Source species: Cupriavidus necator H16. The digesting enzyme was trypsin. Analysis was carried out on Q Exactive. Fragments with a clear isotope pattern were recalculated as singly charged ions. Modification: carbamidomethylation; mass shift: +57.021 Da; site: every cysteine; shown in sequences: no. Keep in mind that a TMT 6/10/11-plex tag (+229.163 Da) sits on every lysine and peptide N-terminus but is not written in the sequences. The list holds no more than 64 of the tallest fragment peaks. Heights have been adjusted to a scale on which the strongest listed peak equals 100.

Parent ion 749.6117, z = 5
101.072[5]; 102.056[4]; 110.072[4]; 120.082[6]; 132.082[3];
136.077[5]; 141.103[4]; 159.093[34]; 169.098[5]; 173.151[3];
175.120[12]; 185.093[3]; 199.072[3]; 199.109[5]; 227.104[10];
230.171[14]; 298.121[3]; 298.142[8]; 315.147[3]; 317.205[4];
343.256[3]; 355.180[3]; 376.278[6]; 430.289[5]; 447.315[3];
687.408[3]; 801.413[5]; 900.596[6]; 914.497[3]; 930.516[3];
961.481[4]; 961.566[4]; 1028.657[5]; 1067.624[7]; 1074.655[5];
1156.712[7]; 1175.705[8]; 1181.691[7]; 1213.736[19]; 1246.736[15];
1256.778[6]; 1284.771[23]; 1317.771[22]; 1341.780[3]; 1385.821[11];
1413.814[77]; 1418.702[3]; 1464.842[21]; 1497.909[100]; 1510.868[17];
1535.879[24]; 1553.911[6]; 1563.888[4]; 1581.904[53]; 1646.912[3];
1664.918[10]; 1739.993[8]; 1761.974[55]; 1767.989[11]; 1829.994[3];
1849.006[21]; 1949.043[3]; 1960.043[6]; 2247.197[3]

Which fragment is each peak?
175.120 y1; 961.566 y6; 1074.655 y7; 1175.705 y8; 1246.736 y9; 1317.771 y10; 1464.842 y11; 1535.879 y12; 1664.918 y13; 1761.974 y14; 1849.006 y15; 900.596 b4; 1028.657 b5; 1156.712 b6; 1213.736 b7; 1284.771 b8; 1413.814 b9; 1510.868 b10; 1581.904 b11; 1767.989 b12; 1646.912 y13-18; 1960.043 y16-17; 1563.888 b11-18; 1256.778 a8; 1385.821 a9; 1553.911 a11; 1739.993 a12; 141.103 PA-28 internal; 169.098 PA internal; 185.093 SP internal; 199.109 EP-28 internal; 227.104 EP internal; 298.142 AEP internal; 315.147 WQ internal; 355.180 PAW internal; 101.072 Imm-Q; 102.056 Imm-E; 120.082 Imm-F; 159.093 Imm-W; 230.171 whole tag

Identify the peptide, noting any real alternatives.
AKLEQQGAEPAWQSPEAFAATITAEQKR (99%)